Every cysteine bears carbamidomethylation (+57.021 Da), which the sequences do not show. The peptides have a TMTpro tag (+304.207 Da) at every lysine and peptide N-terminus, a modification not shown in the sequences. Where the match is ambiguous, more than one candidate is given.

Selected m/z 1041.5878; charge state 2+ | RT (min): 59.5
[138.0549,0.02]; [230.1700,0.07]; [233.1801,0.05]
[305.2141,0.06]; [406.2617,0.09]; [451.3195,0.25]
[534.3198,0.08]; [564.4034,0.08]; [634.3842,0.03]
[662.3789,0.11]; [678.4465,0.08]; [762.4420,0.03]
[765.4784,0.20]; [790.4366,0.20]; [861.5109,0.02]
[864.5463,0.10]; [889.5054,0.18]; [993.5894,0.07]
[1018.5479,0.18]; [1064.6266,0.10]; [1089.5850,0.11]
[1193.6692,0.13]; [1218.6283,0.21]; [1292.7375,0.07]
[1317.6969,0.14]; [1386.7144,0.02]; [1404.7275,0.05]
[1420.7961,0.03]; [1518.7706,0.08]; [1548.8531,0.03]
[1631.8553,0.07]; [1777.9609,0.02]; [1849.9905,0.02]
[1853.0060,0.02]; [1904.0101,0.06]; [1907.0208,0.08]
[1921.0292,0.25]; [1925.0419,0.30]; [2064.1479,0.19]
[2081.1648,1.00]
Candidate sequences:
1) TQQQVEAEVSNIK, 0.99
PTMs: only the fixed ones; Chemical formula: C77[13C]14H154N20[15N]4O30; Calculated monoisotopic mass: 2081.1614 Da; Mass error: -0.2 ppm; Explained intensity: 57%; Backbone bonds with an ion: 12 of 12; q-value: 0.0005; Residues the ladder does not order: none
Matched peaks: y1 (451.32), y2 (564.40), y3 (678.45), y4 (765.48), y5 (864.55), y6 (993.59), y7 (1064.63), y8 (1193.67), y9 (1292.74), y10 (1420.80), y11 (1548.85), b1 (406.26), b2 (534.32), b3 (662.38), b4 (790.44), b5 (889.51), b6 (1018.55), b7 (1089.59), b8 (1218.63), b9 (1317.70), b10 (1404.73), b11 (1518.77), b12 (1631.86), b10-H2O (1386.71), a3 (634.38), a4 (762.44), a5 (861.51), tag ion (305.21)

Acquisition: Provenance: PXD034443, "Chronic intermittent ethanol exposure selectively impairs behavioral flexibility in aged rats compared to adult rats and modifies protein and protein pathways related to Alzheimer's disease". Taxonomy: Rattus norvegicus. Conditions of this sample: material: hippocampus; time: aged (70 weeks old at start); tmt mix: ethanol gavage and water gavage rats; fraction: 19. Protease for the digest: trypsin. Instrument | Q Exactive HF.